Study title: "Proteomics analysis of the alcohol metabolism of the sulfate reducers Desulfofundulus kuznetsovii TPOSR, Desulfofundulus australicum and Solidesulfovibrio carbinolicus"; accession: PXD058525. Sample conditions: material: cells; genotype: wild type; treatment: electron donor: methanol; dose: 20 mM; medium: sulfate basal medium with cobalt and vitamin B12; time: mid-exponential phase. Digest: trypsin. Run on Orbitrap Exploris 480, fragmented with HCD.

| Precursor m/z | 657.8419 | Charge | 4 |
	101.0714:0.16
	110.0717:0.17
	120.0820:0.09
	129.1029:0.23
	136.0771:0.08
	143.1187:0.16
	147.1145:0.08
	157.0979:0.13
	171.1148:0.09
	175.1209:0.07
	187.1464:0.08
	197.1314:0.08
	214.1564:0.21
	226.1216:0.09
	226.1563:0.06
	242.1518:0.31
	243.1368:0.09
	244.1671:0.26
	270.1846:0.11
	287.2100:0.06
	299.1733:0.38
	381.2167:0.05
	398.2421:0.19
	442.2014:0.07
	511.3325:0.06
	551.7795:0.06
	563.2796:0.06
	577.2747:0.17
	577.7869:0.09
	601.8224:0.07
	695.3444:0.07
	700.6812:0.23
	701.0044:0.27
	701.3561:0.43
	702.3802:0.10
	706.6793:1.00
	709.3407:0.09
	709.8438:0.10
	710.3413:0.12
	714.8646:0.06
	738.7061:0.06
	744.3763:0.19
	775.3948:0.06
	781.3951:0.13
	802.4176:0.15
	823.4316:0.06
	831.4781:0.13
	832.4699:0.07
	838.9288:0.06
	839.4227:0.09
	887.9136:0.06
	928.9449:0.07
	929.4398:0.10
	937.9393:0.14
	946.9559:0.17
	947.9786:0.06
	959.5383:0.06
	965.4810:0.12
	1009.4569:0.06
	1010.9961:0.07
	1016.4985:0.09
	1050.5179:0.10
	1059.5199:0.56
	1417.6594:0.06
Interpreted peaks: 147.1145 [y1+ +K] | 244.1671 [y2+ +P] | 701.3561 [y7+] | 802.4176 [y8+ +T] | 965.4810 [y9+ +Y] | 551.7795 [y10++ +H] | 838.9288 [y15++] | 946.9559 [y17++ +TD] | 1010.9961 [y18++ +Q] | 1059.5199 [y19++ +P] | 706.6793 [y19+++] | 744.3763 [y20+++ +I] | 157.0979 [b2+ +VG] | 270.1846 [b3+ +L] | 398.2421 [b4+ +Q] | 511.3325 [b5+ +I] | 226.1563 [y2-H2O+] | 887.9136 [y16-NH3++] | 937.9393 [y17-H2O++] | 1050.5179 [y19-H2O++] | 381.2167 [b4-NH3+] | 823.4316 [b15-H2O++] | 129.1029 [a2+] | 143.1187 [internal GL-CO] | 171.1148 [internal GL] | 214.1564 [internal LQ-CO] | 226.1216 [internal PQ] | 242.1518 [internal LQ] | 299.1733 [internal GLQ] | 101.0714 [imm. Q] | 110.0717 [imm. H] | 136.0771 [imm. Y]
Candidate peptides: {"VGLQIPQTDSRYPAHYTPGMATPK": "99%"}
Chemical formula: C117H182N32O35S; Theoretical neutral mass: 2627.3166 Da; Explained intensity: 67%; Backbone bonds with an ion: 13 of 23; From protein: Flagellar assembly factor FliW (fliW, A0A4P6HIB4); Neutral mass: 2627.338 Da